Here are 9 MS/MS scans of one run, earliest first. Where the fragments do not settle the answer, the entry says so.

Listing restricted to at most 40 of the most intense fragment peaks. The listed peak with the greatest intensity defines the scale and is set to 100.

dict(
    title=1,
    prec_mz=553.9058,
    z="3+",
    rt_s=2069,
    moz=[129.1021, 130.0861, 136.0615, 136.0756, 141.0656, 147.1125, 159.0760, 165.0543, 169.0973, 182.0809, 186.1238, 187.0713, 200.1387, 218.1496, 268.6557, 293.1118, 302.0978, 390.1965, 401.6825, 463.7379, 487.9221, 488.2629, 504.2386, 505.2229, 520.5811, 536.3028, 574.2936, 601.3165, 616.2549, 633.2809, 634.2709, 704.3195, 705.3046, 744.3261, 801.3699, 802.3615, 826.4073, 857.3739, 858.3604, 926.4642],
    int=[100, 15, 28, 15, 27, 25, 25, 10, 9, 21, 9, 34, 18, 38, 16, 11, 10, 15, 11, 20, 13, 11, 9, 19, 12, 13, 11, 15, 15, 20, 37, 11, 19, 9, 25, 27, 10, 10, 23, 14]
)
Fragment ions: 129.1021 y1-H2O; 218.1496 y2; 634.2709 y6; 187.0713 b2; 802.3615 y8; 159.0760 a2; 147.1125 y1; 858.3604 b9; 705.3046 y7; 505.2229 y5; 200.1387 y2-H2O; 130.0861 y1-NH3; 390.1965 y4; 616.2549 y6-H2O; 401.6825 y8²⁺; 302.0978 internal DAN(+0.98); 744.3261 b8
Sequence: ADAGKDAN(+0.98)NPAEDGDAK, 0.80; ADAGKDANN(+0.98)PAEDGDAK, 0.10
Too few site-determining ions to place the modification firmly.
Measured neutral mass: 1658.696 Da

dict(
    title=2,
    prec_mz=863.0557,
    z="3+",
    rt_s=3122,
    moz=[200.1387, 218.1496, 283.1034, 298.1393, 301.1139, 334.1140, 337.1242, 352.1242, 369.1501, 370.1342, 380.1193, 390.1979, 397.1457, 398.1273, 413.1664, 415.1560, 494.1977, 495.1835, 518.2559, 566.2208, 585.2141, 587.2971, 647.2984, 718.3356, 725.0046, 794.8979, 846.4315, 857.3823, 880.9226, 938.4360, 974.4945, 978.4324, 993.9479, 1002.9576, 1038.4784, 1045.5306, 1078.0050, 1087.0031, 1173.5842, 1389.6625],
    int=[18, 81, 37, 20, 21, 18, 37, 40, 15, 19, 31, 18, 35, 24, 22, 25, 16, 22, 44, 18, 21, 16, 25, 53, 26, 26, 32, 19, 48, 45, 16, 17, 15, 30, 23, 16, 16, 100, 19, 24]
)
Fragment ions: nothing assigned
Sequence: unknown
Measured neutral mass: 2586.145 Da

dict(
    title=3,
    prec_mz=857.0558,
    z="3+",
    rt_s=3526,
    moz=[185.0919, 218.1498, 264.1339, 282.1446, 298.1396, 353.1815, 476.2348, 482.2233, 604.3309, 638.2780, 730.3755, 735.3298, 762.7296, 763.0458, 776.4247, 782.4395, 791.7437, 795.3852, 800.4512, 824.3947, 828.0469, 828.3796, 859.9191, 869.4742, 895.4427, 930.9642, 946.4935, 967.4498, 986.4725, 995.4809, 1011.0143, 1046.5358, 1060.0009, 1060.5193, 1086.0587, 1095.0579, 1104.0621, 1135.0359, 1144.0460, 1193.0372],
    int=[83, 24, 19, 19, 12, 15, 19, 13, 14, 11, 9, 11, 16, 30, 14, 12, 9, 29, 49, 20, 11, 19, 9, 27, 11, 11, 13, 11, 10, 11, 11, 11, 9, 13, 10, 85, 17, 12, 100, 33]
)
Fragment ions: nothing assigned
Sequence: unknown
Measured neutral mass: 2568.146 Da

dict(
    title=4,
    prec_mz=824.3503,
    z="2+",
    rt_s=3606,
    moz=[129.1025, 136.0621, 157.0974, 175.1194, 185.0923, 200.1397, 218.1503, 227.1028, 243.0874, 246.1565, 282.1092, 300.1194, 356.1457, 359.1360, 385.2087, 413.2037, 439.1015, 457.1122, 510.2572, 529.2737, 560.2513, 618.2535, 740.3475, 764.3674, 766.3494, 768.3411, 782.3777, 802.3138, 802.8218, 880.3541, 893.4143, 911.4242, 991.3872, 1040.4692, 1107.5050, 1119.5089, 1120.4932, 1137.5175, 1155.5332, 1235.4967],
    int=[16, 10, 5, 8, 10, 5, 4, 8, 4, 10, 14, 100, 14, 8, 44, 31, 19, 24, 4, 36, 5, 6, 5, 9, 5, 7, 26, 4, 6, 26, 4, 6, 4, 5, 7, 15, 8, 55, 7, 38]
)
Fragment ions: 300.1194 b3; 1137.5175 y10-H3PO4; 385.2087 a4; 1235.4967 y10; 529.2737 y4; 413.2037 b4; 880.3541 y7; 782.3777 y7-H3PO4; 356.1457 internal PEE; 282.1092 b3-H2O; 185.0923 b2; 175.1194 y1; 227.1028 internal PE; 768.3411 b7; 911.4242 y8-H3PO4; 618.2535 y10²⁺; 157.0974 a2; 1040.4692 y9-H3PO4; 740.3475 a7; 991.3872 y8-H2O; 510.2572 b5
Sequence: PSDLPEEPSS(+79.97)PQER, 0.85; PSDLPEEPS(+79.97)SPQER, 0.15
Too few site-determining ions to place the modification firmly.
Chemical formula: C65H103N18O30P | Calculated monoisotopic mass: 1646.6825 Da | Bond coverage: 7 of 13 | Measured neutral mass: 1646.686 Da | Stretches of unproven order: P1-S2, P8-S10, P11-E13

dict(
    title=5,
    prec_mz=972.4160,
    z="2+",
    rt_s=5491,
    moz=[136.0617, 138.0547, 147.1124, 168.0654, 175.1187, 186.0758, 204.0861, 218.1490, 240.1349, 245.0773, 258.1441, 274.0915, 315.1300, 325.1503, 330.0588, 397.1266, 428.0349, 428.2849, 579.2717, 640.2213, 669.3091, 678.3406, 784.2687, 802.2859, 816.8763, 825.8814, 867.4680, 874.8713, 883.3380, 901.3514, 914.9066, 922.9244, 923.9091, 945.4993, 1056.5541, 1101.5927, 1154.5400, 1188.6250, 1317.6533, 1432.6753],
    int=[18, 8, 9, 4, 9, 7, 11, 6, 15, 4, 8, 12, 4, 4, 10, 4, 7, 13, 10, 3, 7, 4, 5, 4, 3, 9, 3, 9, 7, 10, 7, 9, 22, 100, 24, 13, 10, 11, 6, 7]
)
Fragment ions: 945.4993 y9; 1101.5927 y11; 1188.6250 y12; 901.3514 b10-H3PO4; 579.2717 y5; 175.1187 y1; 1432.6753 y14; 1317.6533 y13; 678.3406 y6; 802.2859 b9-H3PO4
Sequence: TGS(+79.97)GEDESGVPGLVTSESR, 0.60; T(+79.97)GSGEDESGVPGLVTSESR, 0.40
Too few site-determining ions to place the modification firmly.
Measured neutral mass: 1942.817 Da

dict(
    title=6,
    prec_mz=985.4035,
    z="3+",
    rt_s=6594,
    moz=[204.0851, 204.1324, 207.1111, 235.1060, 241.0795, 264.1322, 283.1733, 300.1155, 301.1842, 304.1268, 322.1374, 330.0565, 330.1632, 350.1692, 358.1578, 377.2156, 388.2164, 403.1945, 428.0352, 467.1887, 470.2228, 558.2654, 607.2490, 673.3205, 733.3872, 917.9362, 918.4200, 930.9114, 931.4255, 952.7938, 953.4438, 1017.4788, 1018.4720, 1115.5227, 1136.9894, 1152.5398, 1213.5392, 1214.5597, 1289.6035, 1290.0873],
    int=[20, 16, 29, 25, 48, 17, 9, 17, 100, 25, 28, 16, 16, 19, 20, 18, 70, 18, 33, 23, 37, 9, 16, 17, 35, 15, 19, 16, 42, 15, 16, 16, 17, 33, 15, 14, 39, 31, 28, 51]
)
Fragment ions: 301.1842 y3; 388.2164 y4; 733.3872 y7; 1115.5227 y11-H3PO4; 207.1111 a2; 1289.6035 y13-H3PO4; 322.1374 b3; 304.1268 b3-H2O; 235.1060 b2; 467.1887 b4-H2O; 350.1692 internal SYV; 1018.4720 y10-H3PO4; 607.2490 y11²⁺; 204.1324 y2; 930.9114 y18-H3PO4²⁺; 283.1733 y3-H2O; 558.2654 y11-H3PO4²⁺
Sequence: AYSYVASSS(+79.97)PPLS(+79.97)PSSPSES(+79.97)PTFSPGK, 0.40; AYSYVAS(+79.97)SSPPLS(+79.97)PSSPSES(+79.97)PTFSPGK, 0.15; AYSYVASS(+79.97)SPPLS(+79.97)PSSPSES(+79.97)PTFSPGK, 0.10; AYSYVASSS(+79.97)PPLSPS(+79.97)SPSES(+79.97)PTFSPGK, 0.10; another sequence or form, 0.25
Too few site-determining ions to place the modification firmly.
Measured neutral mass: 2953.189 Da

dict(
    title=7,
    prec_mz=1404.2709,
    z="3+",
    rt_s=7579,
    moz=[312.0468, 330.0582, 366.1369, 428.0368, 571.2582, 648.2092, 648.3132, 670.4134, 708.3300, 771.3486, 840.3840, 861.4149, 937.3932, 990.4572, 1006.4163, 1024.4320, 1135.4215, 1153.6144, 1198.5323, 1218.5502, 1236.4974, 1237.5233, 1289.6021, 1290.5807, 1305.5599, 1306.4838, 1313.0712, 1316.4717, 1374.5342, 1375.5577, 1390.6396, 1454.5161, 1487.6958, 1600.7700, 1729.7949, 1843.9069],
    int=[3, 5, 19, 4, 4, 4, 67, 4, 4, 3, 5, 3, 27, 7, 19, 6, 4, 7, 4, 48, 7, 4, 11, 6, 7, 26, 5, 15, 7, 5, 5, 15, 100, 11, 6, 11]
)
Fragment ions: 1487.6958 y14; 648.3132 y6; 1218.5502 y11; 937.3932 b9; 1006.4163 b10-H3PO4; 1316.4717 b12; 1600.7700 y15; 1289.6021 y12; 990.4572 y9; 1729.7949 y16; 1390.6396 y13; 1313.0712 b24-H3PO4²⁺; 708.3300 b6; 861.4149 y8
Sequence: SVYSDRGGDS(+79.97)PDSS(+79.97)PEEQKSVIEIPTAPMENVPSTESK picked at isotope +1, 0.25; SVYSDRGGDSPDSS(+79.97)PEEQKS(+79.97)VIEIPTAPMENVPSTESK picked at isotope +1, 0.20; SVYSDRGGDSPDS(+79.97)S(+79.97)PEEQKSVIEIPTAPMENVPSTESK picked at isotope +1, 0.20; SVYSDRGGDS(+79.97)PDSSPEEQKS(+79.97)VIEIPTAPMENVPSTESK picked at isotope +1, 0.10; another sequence or form, 0.25
Too few site-determining ions to place the modification firmly.
Measured neutral mass: 4209.791 Da (M+1 peak)

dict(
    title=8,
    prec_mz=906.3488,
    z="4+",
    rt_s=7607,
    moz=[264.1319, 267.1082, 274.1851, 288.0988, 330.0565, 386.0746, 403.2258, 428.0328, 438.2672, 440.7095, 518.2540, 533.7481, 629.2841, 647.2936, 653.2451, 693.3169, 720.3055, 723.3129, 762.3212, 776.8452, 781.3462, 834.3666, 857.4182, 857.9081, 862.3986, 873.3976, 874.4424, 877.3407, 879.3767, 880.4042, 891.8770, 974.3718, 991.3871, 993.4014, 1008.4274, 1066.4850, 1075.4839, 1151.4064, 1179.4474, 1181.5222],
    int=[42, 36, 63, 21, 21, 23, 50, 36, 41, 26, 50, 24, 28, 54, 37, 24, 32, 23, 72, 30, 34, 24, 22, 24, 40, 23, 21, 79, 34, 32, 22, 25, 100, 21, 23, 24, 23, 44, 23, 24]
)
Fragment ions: 991.3871 y8; 877.3407 y7; 762.3212 y6; 274.1851 y2; 647.2936 y5; 518.2540 y4; 403.2258 y3; 1151.4064 y9; 862.3986 b7-H2O; 653.2451 b5; 267.1082 b2; 781.3462 b6; 880.4042 b7; 720.3055 b11²⁺; 776.8452 b12²⁺; 629.2841 y5-H2O; 440.7095 b7²⁺; 974.3718 y8-NH3; 1181.5222 b9; 533.7481 b8²⁺; 1066.4850 b8
Sequence: HEEEQKVWDEEINDDDDDDNC(+57.02)NDDEDEVR picked at isotope +1, 0.55; HEEEQKVWDEEIN(+0.98)DDDDDDNC(+57.02)NDDEDEVR, 0.35
The extra dalton could be deamidation or an isotope peak.
Measured neutral mass: 3621.366 Da (M+1 peak)

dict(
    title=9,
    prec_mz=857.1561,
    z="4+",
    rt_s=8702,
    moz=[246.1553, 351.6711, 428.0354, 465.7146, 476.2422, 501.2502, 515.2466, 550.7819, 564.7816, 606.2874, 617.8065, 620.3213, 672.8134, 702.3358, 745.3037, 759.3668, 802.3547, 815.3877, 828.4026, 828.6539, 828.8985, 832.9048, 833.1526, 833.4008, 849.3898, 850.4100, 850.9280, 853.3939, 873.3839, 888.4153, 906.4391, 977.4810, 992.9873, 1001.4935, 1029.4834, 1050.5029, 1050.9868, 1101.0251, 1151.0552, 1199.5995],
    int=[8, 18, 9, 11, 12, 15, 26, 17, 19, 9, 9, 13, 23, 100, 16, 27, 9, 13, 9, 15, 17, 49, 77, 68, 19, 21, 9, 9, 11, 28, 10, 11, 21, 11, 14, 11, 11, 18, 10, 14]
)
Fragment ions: 702.3358 y6; 888.4153 y7; 759.3668 b6; 351.6711 y6²⁺; 501.2502 y8²⁺; 1199.5995 y10; 476.2422 y4; 1001.4935 y8; 606.2874 b11-H3PO4²⁺; 246.1553 y2
Sequence: ERSEKEAQS(+79.97)PSPPHPVSM(+15.99)GPPTLWPETEAR picked at isotope +2, 0.50; ERSEKEAQSPS(+79.97)PPHPVSM(+15.99)GPPTLWPETEAR picked at isotope +2, 0.30; ERS(+79.97)EKEAQSPSPPHPVSM(+15.99)GPPTLWPETEAR picked at isotope +2, 0.05; another sequence or form, 0.15
Too few site-determining ions to place the modification firmly.
Measured neutral mass: 3424.595 Da (M+2 peak)

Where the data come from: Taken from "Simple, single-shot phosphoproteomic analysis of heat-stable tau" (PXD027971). The study's record names Macaca mulatta and Rattus norvegicus. Experimental condition: material: dorsolateral prefrontal cortex; time: 28.6 years of age; age group: aged; extract: heat-stable fraction, TiO2 phosphopeptide enrichment. Proteins were cut into peptides with trypsin. Acquisition instrument: Q Exactive.